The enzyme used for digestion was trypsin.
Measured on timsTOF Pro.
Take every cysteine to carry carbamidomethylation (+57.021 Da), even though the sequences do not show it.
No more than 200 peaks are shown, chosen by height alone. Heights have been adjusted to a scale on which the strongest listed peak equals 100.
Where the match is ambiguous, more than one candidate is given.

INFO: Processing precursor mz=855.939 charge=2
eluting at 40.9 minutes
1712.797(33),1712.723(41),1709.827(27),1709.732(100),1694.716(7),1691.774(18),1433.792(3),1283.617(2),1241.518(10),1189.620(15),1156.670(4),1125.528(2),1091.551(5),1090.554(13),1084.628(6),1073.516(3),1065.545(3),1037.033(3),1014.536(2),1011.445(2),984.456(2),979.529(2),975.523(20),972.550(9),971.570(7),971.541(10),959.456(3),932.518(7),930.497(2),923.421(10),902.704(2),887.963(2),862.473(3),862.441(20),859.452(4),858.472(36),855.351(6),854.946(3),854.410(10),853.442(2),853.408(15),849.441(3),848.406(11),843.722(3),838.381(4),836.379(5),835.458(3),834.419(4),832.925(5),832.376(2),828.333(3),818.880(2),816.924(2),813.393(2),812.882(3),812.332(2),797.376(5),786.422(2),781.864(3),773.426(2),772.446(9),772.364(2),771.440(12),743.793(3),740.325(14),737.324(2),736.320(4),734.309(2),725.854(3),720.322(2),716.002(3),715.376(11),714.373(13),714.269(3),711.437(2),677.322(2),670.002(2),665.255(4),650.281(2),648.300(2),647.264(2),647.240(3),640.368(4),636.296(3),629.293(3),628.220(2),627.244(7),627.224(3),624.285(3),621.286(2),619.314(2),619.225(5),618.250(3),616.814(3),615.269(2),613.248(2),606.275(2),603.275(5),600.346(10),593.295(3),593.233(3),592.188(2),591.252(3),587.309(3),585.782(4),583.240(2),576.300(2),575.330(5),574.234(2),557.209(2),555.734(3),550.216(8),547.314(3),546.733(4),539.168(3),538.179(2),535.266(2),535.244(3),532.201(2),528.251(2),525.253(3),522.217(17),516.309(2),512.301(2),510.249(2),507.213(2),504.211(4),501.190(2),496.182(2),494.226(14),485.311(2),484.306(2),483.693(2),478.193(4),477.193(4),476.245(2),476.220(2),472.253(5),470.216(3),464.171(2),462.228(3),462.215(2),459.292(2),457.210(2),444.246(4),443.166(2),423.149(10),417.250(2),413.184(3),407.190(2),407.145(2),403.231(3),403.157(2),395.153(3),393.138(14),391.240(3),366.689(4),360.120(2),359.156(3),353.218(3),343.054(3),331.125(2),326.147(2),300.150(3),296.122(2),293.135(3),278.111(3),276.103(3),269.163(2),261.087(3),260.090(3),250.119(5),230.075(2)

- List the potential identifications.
  NYDYALLSPGTLVER
Assignment confidence: 0.99

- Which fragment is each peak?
  250.119 = a2 | 261.087 = b2-NH3 | 278.111 = b2 | 393.138 = b3 | 403.231 = y3 | 516.309 = y4 | 539.168 = b4-NH3 | 600.346 = y5-NH3 | 627.244 = b5 | 740.325 = b6 | 771.440 = y7 | 772.446 = y7 isotope | 836.379 = b7-NH3 | 853.408 = b7 | 854.410 = b7 isotope | 858.472 = y8 | 923.421 = b8-NH3 | 971.541 = y9 | 972.550 = y9 isotope | 1084.628 = y10

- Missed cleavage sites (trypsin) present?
  It has none.